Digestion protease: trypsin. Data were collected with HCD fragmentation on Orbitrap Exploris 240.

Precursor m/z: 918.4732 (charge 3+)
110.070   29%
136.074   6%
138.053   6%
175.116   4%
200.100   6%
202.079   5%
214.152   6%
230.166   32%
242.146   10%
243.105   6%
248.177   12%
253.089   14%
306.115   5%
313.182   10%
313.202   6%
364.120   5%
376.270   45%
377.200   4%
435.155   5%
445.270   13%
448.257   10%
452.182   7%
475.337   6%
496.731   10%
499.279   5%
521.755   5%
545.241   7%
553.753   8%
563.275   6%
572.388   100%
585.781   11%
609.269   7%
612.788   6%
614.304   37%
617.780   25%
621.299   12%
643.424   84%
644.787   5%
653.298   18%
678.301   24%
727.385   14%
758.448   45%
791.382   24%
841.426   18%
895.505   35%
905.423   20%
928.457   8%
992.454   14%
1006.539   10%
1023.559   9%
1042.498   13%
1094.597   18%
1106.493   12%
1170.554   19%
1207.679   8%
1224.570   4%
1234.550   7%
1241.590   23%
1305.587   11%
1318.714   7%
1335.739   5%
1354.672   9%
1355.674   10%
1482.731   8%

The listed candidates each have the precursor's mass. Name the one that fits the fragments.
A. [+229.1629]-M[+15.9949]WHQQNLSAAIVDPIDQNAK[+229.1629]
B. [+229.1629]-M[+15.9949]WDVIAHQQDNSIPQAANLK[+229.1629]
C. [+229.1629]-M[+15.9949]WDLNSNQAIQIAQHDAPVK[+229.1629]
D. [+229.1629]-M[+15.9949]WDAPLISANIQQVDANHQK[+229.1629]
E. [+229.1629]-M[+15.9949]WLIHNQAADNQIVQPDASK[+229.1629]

Selected: C, [+229.1629]-M[+15.9949]WDLNSNQAIQIAQHDAPVK[+229.1629].

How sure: 99%
Peak assignments: 572.388 y3, 643.424 y4, 758.448 y5, 376.270 y1, 614.304 b3-64, 895.505 y6, 230.166 tag ion, 110.070 imm. H, 791.382 b4, 678.301 b3, 1241.590 b9-64, 905.423 b5, 1170.554 b8-64, 1094.597 y8, 841.426 b5-64, 253.089 int. HD, 727.385 b4-64, 992.454 b6, 1042.498 b7-64, 1106.493 b7, 1305.587 b9, 1006.539 y7-17, 313.182 int. QAI, 242.146 int. IQ, 448.257 y6^2, 1355.674 b10-64 M+1, 1354.672 b10-64, 1023.559 y7, 1482.731 b11-64, 928.457 b6-64, 1207.679 y9, 452.182 int. AQHD, 1234.550 b8, 1318.714 y10-17, 475.337 y2, 214.152 int. IQ-28, 563.275 b2, 200.100 int. QA, 243.105 int. NQ, 1335.739 y10, 202.079 int. NS, 499.279 b2-64, 377.200 b1